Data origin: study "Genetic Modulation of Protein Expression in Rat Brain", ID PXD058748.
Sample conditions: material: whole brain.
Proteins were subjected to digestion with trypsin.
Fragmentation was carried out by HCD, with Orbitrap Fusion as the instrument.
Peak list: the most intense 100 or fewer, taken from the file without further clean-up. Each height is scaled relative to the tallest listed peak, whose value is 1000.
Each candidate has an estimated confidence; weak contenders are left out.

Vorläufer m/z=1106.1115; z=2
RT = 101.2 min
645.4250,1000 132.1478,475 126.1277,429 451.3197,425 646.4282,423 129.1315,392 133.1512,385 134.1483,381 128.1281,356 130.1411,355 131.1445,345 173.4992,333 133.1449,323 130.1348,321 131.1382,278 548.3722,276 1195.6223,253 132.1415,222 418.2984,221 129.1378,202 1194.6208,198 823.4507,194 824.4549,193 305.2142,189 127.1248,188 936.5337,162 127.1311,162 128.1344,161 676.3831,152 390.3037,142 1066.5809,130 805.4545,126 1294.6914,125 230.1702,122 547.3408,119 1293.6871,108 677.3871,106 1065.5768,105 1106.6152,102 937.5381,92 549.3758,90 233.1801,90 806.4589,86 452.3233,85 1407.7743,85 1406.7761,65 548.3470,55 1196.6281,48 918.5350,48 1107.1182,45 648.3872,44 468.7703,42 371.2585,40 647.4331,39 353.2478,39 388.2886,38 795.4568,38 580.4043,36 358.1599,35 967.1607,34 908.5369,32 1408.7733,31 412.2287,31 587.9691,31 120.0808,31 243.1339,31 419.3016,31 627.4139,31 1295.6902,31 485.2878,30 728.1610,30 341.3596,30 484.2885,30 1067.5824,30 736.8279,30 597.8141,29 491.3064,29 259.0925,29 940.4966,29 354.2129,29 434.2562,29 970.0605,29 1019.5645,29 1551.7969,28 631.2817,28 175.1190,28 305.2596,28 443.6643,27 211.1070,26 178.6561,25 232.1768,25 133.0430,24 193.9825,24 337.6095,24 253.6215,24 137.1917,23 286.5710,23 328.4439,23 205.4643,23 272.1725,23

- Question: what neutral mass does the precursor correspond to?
  From (m/z − 1.00728) × 2 we get 2210.208 Da.

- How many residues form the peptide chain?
  The peptide is 13 residues long.

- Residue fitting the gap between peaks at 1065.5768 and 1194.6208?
  The spacing of 129.0440 matches glutamate (E), whose residue mass is 129.0426.

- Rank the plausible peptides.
  (+304.21)-IEEFLEEVLC(+57.02)PPK(+304.21) (near certain, 99%)

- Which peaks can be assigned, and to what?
  120.0808  Imm-F
126.1277  reporter
127.1248  reporter
127.1311  reporter
128.1281  reporter
128.1344  reporter
129.1315  reporter
129.1378  reporter
130.1348  reporter
130.1411  reporter
131.1382  reporter
131.1445  reporter
132.1415  reporter
132.1478  reporter
133.0430  Imm-C(cam)
133.1449  reporter
133.1512  reporter
134.1483  reporter
243.1339  internal-LE
259.0925  internal-EE
305.2142  tag ion
358.1599  internal-EEV
390.3037  a1+
418.2984  b1+
419.3016  b1+ M+1
451.3197  y1+
452.3233  y1+ M+1
547.3408  b2+
548.3470  b2+ M+1
548.3722  y2+
549.3758  y2+ M+1
627.4139  y3-H2O+
645.4250  y3+
646.4282  y3+ M+1
647.4331  y3+ M+2
648.3872  a3+
676.3831  b3+
677.3871  b3+ M+1
795.4568  a4+
805.4545  y4+
806.4589  y4+ M+1
823.4507  b4+
824.4549  b4+ M+1
908.5369  a5+
918.5350  y5+
936.5337  b5+
937.5381  b5+ M+1
1065.5768  b6+
1066.5809  b6+ M+1
1067.5824  b6+ M+2
1194.6208  b7+
1195.6223  b7+ M+1
1196.6281  b7+ M+2
1293.6871  b8+
1294.6914  b8+ M+1
1295.6902  b8+ M+2
1406.7761  b9+
1407.7743  b9+ M+1
1408.7733  b9+ M+2

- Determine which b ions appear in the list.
  b1, b2, b3, b4, b5, b6, b7, b8 and b9.

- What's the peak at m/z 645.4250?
  The peak at m/z 645.4250 belongs to y3+, i.e. the last 3 residues (PPK), charge 1+.